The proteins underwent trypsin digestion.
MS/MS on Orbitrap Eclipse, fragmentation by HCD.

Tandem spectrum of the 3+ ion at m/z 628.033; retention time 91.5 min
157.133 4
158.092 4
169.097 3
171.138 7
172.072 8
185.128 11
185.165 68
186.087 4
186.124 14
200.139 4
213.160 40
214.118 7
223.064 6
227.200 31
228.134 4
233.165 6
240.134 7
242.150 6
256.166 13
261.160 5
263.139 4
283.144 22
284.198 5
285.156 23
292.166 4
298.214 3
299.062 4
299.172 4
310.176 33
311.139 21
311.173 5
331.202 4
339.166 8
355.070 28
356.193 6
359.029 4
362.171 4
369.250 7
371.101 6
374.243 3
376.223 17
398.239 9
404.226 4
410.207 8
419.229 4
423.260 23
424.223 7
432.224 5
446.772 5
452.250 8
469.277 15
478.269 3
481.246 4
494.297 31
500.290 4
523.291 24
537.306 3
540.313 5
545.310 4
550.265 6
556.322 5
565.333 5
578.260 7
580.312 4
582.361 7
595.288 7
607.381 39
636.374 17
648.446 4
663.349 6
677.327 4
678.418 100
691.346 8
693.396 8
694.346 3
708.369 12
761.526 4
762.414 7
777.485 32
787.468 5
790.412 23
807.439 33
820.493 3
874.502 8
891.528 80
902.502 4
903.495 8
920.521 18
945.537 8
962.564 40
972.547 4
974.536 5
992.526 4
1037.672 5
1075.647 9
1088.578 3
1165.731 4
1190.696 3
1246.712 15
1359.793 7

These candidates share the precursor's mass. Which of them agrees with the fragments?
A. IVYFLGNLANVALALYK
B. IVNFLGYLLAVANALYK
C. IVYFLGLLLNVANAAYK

Candidate A: IVYFLGNLANVALALYK.

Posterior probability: 0.99
Matched peaks:
* 157.133 = internal LA-CO
* 158.092 = internal AN-CO
* 172.072 = internal GN
* 185.128 = internal LA
* 185.165 = a2
* 186.087 = internal AN
* 186.124 = internal NV-CO
* 200.139 = internal NL-CO
* 213.160 = b2
* 214.118 = internal NV
* 228.134 = internal NL
* 233.165 = internal FL-CO
* 256.166 = internal ALA
* 261.160 = internal FL
* 263.139 = internal VY
* 283.144 = internal YF-CO
* 284.198 = internal VAL
* 285.156 = internal LGN
* 292.166 = y2-H2O
* 298.214 = internal LAL
* 299.172 = internal NLA
* 310.176 = y2
* 311.139 = internal YF
* 331.202 = y6-NH3++
* 356.193 = internal GNLA
* 369.250 = internal ALAL
* 376.223 = b3
* 398.239 = internal LGNL
* 410.207 = internal VYF
* 423.260 = y3
* 424.223 = internal YFL
* 432.224 = internal FLGN
* 481.246 = internal YFLG
* 494.297 = y4
* 523.291 = b4
* 607.381 = y5
* 636.374 = b5
* 678.418 = y6
* 693.396 = b6
* 777.485 = y7
* 790.412 = b7-NH3
* 807.439 = b7
* 874.502 = y8-NH3
* 891.528 = y8
* 903.495 = b8-NH3
* 920.521 = b8
* 945.537 = y9-NH3
* 962.564 = y9
* 974.536 = b9-NH3
* 1075.647 = y10
* 1088.578 = b10-NH3
* 1246.712 = y12
* 1359.793 = y13
Probably co-isolated: IQVFDIQYLLFILKK (3+, m/z 627.71): b2 242.150, y5 648.446, y6 761.526, y8 1037.672, y9 1165.731